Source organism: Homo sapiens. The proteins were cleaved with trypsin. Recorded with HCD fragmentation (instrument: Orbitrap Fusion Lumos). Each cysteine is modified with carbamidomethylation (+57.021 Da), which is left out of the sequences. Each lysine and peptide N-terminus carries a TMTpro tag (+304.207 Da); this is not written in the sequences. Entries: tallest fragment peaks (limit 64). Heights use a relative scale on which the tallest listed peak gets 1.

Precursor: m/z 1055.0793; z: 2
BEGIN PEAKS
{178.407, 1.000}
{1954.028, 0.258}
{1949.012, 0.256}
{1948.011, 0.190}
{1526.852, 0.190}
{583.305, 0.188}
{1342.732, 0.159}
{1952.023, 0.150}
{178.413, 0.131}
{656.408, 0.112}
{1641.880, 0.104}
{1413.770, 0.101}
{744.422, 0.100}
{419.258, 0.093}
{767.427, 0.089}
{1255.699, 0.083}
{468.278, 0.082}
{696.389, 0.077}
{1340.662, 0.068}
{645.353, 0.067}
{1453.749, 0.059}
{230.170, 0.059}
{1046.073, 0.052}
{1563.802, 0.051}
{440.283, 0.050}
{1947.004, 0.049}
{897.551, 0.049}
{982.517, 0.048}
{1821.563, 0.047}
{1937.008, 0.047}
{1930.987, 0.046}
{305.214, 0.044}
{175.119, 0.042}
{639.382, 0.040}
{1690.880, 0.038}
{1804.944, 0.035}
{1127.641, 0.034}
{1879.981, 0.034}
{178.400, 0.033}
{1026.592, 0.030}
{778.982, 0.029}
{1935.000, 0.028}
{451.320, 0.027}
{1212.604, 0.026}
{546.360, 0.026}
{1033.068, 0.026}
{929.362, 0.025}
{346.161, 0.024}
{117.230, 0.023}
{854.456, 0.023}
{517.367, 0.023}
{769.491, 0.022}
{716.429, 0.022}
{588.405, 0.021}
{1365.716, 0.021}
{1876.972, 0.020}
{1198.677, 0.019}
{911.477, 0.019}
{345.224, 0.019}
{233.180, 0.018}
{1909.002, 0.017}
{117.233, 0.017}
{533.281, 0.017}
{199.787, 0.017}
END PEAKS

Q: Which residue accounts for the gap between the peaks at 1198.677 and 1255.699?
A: The step is 57.022; glycine (G) has residue mass 57.021 and matches it.

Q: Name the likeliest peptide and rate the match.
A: YDLASGATEQLPLTGLR
How sure: secure, 99%
Competing matches: -

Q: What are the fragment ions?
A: y(1)+ = 175.119, tag ion = 305.214, y(3)+ = 345.224, a(1)+ = 440.283, b(1)+ = 468.278, b(2)+ = 583.305, y(6)-NH3+ = 639.382, y(6)+ = 656.408, b(3)+ = 696.389, b(4)+ = 767.427, y(7)+ = 769.491, b(5)+ = 854.456, y(8)+ = 897.551, b(6)+ = 911.477, b(7)+ = 982.517, y(9)+ = 1026.592, precursor-H2O++ = 1046.073, y(10)+ = 1127.641, y(11)+ = 1198.677, b(9)+ = 1212.604, y(12)+ = 1255.699, b(10)+ = 1340.662, y(13)+ = 1342.732, y(14)+ = 1413.770, b(11)+ = 1453.749, y(15)+ = 1526.852, y(16)+ = 1641.880

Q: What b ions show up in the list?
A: b1, b2, b3, b4, b5, b6, b7, b9, b10 and b11.